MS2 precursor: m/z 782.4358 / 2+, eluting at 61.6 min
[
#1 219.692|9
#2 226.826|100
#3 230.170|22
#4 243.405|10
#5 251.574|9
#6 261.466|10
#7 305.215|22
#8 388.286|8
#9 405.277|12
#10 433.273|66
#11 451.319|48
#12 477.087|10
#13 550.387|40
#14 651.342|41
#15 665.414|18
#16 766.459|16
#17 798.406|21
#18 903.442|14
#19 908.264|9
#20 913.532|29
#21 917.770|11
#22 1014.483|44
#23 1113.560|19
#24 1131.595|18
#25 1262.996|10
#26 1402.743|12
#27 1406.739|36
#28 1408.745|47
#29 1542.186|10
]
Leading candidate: (tmtpro)-QW(diox)FTDVK(tmtpro) - highly likely
Elemental formula: C60[13C]14H112N12[15N]4O20 | Explained intensity: 55% | Bonds covered: 6 of 6 | Neutral mass: 1562.857 Da | Residues whose order the peaks leave open: none
Fragment annotation:
[
#1 219.692|9 none
#2 226.826|100 none
#3 230.170|22 none
#4 243.405|10 none
#5 251.574|9 none
#6 261.466|10 none
#7 305.215|22 whole tag
#8 388.286|8 none
#9 405.277|12 a1
#10 433.273|66 b1
#11 451.319|48 y1
#12 477.087|10 none
#13 550.387|40 y2
#14 651.342|41 b2
#15 665.414|18 y3
#16 766.459|16 y4
#17 798.406|21 b3
#18 903.442|14 none
#19 908.264|9 none
#20 913.532|29 y5
#21 917.770|11 none
#22 1014.483|44 b5
#23 1113.560|19 b6
#24 1131.595|18 y6
#25 1262.996|10 none
#26 1402.743|12 none
#27 1406.739|36 none
#28 1408.745|47 none
#29 1542.186|10 none
]

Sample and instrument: Digestion was done with trypsin. For these measurements the instrument was Orbitrap Fusion Lumos.